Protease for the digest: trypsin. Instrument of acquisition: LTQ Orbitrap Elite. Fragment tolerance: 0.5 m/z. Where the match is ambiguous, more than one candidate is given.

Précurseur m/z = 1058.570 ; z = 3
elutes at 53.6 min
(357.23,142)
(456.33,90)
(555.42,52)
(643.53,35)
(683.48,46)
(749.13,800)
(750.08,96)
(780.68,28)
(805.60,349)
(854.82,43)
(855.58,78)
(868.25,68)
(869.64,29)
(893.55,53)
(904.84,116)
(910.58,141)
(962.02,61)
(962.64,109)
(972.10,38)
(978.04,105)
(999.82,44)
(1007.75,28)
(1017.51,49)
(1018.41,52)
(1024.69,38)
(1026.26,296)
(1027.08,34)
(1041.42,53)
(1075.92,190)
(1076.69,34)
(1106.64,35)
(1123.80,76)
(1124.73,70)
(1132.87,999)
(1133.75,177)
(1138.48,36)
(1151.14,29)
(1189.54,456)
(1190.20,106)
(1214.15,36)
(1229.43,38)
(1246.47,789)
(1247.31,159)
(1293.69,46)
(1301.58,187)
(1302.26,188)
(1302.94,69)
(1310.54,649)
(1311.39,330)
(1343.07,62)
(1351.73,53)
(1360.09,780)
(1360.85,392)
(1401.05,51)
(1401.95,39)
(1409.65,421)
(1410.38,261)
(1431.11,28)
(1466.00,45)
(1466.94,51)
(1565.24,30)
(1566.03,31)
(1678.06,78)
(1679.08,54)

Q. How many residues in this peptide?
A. A total of 28 residues.

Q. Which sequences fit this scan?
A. NEIVVQNINVQDVVIPASESRPEQIVQR, 99%

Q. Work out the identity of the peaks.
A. y5 = 643.53 | y7 = 869.64 | y13^2+ = 749.13 | y14^2+ = 805.60 | y16^2+ = 904.84 | y17^2+ = 962.02 | y18^2+ = 1026.26 | y19^2+ = 1075.92 | y20^2+ = 1132.87 | y21^2+ = 1189.54 | y22^2+ = 1246.47 | y23^2+ = 1310.54 | y24^2+ = 1360.09 | y25^2+ = 1409.65 | b3 = 357.23 | b4 = 456.33 | b5 = 555.42 | b6 = 683.48 | b8 = 910.58 | b9 = 1024.69 | b15 = 1678.06 | b8-17 = 893.55 | b10-17 = 1106.64 | y23-18^2+ or y23-17^2+ = 1301.58 | b15 M+1 = 1679.08

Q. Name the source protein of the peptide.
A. KOW domain-containing protein (Tb03.30P12.320, Q57ZE0), residues 173 to 200.